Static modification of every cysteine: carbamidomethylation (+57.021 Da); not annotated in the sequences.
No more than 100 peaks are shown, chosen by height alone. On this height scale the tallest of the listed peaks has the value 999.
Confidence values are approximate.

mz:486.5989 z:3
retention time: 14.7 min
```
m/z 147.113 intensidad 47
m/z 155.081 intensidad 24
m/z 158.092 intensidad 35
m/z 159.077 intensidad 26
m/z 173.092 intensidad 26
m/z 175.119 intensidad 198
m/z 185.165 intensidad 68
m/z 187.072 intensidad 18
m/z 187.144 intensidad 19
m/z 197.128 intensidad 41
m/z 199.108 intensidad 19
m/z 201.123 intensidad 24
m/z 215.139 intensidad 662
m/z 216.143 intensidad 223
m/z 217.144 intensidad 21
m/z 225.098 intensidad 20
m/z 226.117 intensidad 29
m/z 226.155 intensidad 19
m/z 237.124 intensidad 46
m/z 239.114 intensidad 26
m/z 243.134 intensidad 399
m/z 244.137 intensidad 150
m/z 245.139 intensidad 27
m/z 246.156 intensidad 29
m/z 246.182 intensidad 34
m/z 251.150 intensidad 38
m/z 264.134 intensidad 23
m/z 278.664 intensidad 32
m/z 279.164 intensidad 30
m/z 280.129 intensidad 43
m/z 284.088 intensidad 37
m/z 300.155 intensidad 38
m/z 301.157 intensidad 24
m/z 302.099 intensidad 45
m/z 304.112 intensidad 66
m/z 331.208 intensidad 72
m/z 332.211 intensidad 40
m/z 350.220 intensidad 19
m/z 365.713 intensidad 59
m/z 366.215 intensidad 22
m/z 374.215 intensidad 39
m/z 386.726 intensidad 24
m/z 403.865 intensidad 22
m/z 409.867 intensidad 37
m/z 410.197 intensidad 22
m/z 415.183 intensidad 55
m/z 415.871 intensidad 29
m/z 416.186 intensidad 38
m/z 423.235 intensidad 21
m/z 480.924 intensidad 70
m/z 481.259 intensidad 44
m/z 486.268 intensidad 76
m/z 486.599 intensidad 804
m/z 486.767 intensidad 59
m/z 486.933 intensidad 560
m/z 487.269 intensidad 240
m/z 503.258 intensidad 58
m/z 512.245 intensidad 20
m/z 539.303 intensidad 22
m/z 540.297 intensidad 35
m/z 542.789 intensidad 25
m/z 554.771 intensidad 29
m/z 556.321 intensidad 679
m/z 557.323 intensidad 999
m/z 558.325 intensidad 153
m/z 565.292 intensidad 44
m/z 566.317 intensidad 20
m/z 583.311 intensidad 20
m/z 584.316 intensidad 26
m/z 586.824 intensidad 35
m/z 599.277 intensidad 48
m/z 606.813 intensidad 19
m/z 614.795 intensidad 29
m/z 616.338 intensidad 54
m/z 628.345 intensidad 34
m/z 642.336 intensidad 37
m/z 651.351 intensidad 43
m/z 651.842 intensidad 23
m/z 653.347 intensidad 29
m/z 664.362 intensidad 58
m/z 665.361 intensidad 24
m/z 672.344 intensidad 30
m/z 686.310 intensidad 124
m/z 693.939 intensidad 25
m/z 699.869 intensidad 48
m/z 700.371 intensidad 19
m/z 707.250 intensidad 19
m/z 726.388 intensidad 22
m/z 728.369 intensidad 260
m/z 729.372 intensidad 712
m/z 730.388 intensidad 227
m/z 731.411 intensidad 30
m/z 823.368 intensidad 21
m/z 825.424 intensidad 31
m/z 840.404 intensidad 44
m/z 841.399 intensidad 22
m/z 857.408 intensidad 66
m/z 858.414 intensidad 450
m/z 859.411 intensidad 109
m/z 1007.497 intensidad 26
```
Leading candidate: RELTGERLEQAR
Match confidence: highly likely
Mods: none; Chemical formula: C59H104N22O21; Theoretical neutral mass: 1456.7746 Da; Error: +0.2 ppm; Share of listed intensity explained: 24%; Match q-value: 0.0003; Source protein: Pro-opiomelanocortin (POMC, P01190); Neutral mass: 1456.775 Da; Order not fixed by the main ion series: L3-E6
Fragment matches:
prec 3+	486.599
prec 3+ isotope	486.933
prec 3+ 2nd isotope	487.269
y1	175.119
prec-NH3 3+	480.924
y4	503.258
y5	616.338
prec-NH3 3+ isotope	481.259
y11 2+	651.351
y3	374.215
b11 2+	642.336
y10 2+	586.824
y1-NH3	158.092
b7-NH3	825.424
y2	246.156
b9 2+	542.789
y6 2+	386.726
b10 2+	606.813

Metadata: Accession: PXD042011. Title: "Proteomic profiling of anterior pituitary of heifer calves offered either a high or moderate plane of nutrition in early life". The sample was sourced from Bos taurus. The sample: material: anterior pituitary; treatment: high plane of nutrition; time: 21 weeks of age. The enzyme used for digestion was trypsin. Run on Q Exactive HF, fragmented with HCD.